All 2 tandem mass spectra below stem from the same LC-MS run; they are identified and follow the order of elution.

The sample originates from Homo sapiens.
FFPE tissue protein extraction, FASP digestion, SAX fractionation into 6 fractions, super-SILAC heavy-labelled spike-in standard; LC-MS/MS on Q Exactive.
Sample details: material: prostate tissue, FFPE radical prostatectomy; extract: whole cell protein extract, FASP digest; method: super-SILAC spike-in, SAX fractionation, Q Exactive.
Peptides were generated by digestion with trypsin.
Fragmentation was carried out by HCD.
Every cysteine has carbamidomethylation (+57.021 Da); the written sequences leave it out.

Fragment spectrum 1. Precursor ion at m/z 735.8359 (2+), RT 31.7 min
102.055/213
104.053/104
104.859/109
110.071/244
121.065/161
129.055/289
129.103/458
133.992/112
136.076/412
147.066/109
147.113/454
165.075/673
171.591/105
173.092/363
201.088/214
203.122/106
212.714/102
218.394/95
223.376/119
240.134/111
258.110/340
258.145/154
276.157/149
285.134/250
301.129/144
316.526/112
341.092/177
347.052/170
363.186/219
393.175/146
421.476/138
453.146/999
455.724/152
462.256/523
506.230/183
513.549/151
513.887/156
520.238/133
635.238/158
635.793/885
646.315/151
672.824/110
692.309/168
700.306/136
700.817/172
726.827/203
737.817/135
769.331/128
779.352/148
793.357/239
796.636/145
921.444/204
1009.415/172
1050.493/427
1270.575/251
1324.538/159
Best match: AEGYEKTDDVSEK
Confidence in the match: secure
Alternative assignments: none
Molecular formula: C61H95N15O27; Calculated monoisotopic mass: 1469.6522 Da; Bond coverage: 11 of 12; Protein's organism: Homo sapiens
Explained peaks:
y1: 147.113
y2: 276.157
y3: 363.186
y4: 462.256
y6: 692.309
y7: 793.357
y8: 921.444
y9: 1050.493
y11: 1270.575
y11++: 635.793
y12++: 700.306
b2: 201.088
b3: 258.110
b7: 779.352
b9: 1009.415
b12: 1324.538
y1-H2O: 129.103
y2-H2O: 258.145
a2: 173.092
p-H2O++: 726.827
immonium E: 102.055
immonium Y: 136.076

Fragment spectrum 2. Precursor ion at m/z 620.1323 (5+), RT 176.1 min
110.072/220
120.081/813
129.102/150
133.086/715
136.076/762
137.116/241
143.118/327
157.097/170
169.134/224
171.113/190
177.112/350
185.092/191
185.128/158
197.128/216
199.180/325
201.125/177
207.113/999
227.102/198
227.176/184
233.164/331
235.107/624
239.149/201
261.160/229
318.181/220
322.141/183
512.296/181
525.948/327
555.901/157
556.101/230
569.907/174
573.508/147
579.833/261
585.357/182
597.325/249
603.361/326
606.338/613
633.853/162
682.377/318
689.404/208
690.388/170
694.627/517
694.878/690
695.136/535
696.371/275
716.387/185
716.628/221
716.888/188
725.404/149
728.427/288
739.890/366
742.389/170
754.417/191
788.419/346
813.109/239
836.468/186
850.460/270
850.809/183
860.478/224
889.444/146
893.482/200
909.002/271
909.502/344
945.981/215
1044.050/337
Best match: AYSPELIVHPVLDSPN[+0.9840]AVHEVEKWLPR
Confidence in the match: probable
Alternative assignments: none
Molecular formula: C143H218N36O41; Calculated monoisotopic mass: 3095.6080 Da; Bond coverage: 11 of 26; Protein's organism: Homo sapiens
Explained peaks:
y9++: 597.325
y11++: 682.377
y12++: 739.890
y13++: 788.419
y13+++: 525.948
y15++: 889.444
y16++: 945.981
y18++: 1044.050
y18+++: 696.371
y22+++: 850.460
y23+++: 893.482
y24^5: 555.901
b2: 235.107
b3: 322.141
a2: 207.113
immonium H: 110.072
immonium Y: 136.076
y24^5 isotope: 556.101